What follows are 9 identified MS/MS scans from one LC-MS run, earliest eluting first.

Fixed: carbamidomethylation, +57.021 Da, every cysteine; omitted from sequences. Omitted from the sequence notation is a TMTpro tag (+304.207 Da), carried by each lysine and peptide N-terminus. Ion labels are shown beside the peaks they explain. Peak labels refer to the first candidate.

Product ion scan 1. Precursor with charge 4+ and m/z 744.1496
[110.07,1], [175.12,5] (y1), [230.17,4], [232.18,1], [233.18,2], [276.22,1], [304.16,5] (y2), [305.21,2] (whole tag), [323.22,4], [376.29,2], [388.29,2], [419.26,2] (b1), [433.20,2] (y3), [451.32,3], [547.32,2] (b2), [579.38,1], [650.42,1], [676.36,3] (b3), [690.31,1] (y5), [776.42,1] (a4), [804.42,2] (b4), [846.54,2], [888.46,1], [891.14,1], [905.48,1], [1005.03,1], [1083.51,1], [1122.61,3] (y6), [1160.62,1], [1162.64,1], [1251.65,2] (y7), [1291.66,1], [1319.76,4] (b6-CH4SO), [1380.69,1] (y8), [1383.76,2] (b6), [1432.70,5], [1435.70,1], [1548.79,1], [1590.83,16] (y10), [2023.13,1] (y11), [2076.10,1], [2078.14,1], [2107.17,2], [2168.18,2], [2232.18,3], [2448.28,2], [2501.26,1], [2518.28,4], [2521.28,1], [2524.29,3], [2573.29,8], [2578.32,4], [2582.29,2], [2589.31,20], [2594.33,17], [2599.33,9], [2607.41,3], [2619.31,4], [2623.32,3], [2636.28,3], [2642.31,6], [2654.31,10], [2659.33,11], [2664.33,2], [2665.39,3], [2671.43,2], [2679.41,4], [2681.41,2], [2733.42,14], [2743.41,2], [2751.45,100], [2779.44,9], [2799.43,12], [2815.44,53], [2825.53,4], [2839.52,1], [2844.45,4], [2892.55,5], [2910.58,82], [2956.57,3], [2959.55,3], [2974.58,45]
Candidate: NQEQM[Oxidation]KPLEEKQEEER
ID confidence: 90%

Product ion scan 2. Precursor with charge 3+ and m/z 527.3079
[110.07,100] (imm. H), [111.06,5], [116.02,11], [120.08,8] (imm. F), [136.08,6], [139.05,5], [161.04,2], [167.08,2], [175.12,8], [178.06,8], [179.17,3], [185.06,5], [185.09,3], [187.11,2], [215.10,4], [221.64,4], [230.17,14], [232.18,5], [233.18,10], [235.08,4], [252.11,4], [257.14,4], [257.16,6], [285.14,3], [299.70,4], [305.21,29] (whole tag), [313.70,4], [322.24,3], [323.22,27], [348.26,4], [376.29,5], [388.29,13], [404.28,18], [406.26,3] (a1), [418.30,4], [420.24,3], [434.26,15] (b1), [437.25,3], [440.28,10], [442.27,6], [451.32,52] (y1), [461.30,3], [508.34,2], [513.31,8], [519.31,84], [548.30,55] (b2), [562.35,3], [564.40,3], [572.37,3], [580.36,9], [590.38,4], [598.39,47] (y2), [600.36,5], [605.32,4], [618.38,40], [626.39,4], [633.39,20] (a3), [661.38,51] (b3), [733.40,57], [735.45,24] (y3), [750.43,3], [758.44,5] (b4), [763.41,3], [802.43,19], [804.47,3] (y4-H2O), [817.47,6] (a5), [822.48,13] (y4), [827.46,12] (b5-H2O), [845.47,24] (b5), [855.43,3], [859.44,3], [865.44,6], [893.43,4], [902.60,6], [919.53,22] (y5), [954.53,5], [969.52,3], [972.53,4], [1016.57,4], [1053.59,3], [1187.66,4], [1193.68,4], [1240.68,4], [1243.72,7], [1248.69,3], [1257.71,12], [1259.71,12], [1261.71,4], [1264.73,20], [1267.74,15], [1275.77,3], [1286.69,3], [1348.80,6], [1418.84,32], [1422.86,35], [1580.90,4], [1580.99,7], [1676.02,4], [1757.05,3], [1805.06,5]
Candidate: ENLPSHFK
ID confidence: 99%

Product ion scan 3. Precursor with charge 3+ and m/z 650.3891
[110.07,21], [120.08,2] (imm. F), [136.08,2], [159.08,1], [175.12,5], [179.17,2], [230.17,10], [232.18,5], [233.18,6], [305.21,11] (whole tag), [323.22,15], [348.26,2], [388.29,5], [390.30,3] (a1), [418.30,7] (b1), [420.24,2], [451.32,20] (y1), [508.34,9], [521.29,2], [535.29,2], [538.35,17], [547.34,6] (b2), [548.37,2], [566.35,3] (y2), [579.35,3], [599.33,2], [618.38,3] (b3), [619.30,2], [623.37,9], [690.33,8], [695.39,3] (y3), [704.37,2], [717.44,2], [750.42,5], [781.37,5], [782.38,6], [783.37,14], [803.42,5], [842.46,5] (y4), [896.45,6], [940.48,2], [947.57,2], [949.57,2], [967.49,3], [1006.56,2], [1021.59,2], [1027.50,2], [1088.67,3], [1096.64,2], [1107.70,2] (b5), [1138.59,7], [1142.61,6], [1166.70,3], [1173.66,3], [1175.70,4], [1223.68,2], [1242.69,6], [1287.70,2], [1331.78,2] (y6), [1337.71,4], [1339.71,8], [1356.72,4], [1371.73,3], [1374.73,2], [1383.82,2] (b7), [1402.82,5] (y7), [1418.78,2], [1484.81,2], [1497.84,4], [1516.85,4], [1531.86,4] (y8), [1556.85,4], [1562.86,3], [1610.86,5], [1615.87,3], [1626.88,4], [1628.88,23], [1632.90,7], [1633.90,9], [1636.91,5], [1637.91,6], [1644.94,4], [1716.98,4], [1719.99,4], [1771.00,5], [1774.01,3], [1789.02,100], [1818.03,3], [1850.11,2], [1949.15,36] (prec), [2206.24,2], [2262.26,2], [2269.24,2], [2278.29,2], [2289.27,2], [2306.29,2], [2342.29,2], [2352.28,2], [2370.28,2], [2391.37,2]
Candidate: LEAGKFEDK
ID confidence: 90%

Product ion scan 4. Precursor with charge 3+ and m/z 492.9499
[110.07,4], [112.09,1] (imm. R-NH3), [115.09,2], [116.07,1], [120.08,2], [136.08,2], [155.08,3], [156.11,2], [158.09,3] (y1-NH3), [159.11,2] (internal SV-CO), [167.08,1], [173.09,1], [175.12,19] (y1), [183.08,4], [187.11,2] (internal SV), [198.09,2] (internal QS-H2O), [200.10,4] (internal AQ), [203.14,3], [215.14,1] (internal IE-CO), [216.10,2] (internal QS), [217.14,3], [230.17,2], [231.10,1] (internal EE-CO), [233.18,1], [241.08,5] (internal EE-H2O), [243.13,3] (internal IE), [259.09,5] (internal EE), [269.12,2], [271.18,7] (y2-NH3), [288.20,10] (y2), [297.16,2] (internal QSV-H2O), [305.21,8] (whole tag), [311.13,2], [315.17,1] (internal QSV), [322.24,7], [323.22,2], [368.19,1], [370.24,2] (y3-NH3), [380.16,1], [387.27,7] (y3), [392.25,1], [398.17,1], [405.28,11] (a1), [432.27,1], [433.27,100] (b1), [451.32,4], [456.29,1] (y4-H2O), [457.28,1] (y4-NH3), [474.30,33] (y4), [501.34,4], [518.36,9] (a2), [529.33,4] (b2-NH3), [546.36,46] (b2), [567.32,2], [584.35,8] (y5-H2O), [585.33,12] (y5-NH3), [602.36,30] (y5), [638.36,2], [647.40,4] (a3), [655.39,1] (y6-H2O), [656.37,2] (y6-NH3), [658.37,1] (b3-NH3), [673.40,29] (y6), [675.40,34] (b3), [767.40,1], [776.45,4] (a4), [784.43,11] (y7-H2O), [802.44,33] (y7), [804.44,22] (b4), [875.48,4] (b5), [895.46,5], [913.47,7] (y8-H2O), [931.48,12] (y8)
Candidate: QIEEAQSVLR
ID confidence: 99%

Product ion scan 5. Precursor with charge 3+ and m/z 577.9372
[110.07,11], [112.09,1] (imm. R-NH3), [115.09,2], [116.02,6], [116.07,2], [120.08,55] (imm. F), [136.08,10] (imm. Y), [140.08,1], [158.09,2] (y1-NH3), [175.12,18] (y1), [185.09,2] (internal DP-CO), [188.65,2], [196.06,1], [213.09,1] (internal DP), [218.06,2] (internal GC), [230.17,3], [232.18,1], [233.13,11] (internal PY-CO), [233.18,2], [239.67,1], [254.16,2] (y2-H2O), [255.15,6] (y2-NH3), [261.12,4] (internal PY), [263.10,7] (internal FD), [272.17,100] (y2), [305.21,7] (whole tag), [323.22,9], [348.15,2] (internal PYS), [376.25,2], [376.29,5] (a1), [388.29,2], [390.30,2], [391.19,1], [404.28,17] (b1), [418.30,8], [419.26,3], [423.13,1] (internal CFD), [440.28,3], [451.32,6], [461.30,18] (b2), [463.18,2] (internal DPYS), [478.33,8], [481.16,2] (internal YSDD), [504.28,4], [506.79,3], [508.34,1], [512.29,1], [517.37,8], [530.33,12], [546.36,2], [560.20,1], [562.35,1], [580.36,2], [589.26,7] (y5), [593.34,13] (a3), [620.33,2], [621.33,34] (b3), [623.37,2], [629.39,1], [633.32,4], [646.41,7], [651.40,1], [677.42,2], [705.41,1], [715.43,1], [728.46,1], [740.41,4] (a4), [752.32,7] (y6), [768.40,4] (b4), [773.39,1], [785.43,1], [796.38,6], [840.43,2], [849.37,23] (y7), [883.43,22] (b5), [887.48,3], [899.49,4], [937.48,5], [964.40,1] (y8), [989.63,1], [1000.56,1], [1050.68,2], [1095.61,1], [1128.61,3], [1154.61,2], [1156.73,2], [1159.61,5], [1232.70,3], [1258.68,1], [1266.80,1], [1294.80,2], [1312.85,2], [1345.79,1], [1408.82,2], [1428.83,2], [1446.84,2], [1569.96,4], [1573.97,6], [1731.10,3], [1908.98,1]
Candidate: VGCFDPYSDDPR
ID confidence: 99%

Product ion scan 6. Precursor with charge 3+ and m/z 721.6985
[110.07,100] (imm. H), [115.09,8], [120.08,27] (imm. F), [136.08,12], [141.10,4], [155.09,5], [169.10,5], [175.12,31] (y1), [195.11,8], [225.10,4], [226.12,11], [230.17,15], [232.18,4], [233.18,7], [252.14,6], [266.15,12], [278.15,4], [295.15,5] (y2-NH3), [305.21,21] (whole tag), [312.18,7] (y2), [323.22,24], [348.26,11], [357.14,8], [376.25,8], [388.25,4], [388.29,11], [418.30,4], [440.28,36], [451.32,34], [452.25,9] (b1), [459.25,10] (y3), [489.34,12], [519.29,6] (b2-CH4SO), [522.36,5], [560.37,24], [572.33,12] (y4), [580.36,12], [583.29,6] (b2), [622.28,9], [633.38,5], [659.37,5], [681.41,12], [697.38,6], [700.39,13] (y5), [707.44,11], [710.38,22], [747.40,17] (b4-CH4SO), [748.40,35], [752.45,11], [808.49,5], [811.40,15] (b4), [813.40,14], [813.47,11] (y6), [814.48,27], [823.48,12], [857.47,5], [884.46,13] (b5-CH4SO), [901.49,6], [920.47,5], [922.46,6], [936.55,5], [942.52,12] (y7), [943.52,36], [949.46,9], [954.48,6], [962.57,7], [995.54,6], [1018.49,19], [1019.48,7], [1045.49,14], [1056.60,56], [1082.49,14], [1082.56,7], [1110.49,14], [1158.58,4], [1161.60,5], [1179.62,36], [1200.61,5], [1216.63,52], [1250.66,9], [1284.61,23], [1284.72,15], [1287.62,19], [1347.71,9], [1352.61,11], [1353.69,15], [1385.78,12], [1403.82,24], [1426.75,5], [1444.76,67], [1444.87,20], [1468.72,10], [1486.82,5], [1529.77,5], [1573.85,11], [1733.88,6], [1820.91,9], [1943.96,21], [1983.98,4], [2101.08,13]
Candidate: M[Oxidation]MLDHCLELQLFHR
ID confidence: 95%

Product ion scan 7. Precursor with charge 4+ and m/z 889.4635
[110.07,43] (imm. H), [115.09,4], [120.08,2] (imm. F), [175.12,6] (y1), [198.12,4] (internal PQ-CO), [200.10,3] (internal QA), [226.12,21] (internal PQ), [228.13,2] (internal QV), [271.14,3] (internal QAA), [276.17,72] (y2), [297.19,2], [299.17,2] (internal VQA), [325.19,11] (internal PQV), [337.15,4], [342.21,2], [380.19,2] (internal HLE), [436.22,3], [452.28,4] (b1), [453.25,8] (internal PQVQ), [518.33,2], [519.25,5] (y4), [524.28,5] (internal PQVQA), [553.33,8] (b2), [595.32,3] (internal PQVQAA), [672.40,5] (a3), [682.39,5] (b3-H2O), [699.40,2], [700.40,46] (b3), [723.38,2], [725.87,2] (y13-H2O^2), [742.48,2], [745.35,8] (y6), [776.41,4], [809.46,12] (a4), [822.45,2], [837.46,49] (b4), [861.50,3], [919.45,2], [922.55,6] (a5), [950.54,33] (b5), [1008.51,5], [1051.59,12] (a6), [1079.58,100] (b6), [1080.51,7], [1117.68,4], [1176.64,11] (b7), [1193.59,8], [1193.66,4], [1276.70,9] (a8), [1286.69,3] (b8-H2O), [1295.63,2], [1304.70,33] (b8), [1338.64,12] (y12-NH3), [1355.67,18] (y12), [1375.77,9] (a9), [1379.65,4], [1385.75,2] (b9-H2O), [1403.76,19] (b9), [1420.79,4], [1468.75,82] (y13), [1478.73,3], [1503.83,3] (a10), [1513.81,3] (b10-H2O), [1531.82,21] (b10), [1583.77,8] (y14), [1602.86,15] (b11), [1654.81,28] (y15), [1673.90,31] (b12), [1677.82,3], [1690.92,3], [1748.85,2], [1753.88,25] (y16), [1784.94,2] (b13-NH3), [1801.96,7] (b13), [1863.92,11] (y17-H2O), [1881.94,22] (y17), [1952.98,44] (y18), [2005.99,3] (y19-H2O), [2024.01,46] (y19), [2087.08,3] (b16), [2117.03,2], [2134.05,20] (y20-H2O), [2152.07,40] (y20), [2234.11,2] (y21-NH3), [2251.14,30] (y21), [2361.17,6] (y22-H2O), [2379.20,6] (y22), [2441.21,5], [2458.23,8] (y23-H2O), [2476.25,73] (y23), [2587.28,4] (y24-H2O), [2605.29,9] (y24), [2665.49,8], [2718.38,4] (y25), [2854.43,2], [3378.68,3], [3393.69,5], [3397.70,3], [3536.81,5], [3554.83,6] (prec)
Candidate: FTFHLEPQVQAAQVADIPAASQRPEQDTR
ID confidence: 99%

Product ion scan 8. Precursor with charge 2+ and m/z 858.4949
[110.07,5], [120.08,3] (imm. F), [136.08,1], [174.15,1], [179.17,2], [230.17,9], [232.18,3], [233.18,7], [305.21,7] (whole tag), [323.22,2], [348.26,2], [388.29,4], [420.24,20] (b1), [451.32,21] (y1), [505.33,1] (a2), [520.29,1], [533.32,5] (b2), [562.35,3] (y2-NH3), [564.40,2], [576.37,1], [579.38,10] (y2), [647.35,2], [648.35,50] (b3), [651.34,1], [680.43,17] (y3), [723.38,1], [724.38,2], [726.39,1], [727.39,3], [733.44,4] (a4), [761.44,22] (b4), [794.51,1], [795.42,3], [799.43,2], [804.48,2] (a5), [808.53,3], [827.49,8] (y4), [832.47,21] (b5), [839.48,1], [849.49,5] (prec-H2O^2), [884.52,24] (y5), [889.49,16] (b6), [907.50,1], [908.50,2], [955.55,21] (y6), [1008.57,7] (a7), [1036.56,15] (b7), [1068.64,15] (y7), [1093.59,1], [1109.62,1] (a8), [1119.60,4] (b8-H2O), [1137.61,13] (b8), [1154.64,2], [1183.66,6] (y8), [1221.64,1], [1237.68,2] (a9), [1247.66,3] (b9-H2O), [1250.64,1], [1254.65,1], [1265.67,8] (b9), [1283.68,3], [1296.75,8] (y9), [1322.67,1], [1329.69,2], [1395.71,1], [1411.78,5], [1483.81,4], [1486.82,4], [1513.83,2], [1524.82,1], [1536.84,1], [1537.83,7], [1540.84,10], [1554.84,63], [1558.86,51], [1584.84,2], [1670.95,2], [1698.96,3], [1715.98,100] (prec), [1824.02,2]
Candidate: DLDIAGFTQK
ID confidence: 99%

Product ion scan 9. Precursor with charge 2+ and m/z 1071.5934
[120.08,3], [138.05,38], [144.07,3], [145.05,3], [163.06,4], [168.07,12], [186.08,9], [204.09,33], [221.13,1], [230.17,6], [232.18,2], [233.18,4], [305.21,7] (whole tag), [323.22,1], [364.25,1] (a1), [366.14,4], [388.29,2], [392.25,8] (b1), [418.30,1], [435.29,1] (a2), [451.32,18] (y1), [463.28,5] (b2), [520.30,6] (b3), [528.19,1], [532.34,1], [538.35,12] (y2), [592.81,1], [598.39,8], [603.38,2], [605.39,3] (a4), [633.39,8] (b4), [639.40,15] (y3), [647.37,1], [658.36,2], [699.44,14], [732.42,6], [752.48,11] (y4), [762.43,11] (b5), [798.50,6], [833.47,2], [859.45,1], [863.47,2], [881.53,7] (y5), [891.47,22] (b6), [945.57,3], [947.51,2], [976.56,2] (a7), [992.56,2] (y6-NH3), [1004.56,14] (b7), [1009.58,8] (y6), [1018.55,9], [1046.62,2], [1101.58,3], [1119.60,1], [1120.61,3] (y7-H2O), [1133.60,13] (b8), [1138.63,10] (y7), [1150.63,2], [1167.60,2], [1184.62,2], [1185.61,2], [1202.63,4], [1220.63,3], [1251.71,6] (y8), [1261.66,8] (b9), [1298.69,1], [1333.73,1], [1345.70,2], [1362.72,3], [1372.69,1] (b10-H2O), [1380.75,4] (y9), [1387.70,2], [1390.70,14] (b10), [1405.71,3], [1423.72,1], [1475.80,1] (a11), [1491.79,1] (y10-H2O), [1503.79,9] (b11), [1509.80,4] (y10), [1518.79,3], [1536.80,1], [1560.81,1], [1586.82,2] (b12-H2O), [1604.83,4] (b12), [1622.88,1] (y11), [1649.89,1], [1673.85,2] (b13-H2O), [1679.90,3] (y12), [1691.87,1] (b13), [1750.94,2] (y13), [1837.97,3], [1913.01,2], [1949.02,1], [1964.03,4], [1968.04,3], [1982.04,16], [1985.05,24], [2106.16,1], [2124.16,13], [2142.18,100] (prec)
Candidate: SAGLEEIEQELTSK
ID confidence: 99%

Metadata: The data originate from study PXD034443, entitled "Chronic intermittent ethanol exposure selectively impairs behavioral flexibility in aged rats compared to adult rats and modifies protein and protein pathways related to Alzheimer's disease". In terms of species, the sample is from Rattus norvegicus. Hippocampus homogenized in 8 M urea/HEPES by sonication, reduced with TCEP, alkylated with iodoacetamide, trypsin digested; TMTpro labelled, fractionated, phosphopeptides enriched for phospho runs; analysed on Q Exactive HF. Experimental condition: material: hippocampus; time: aged (70 weeks old at start); tmt mix: ethanol gavage and water gavage rats; fraction: 17. Proteolysis was carried out with trypsin. The spectra were recorded on Q Exactive HF.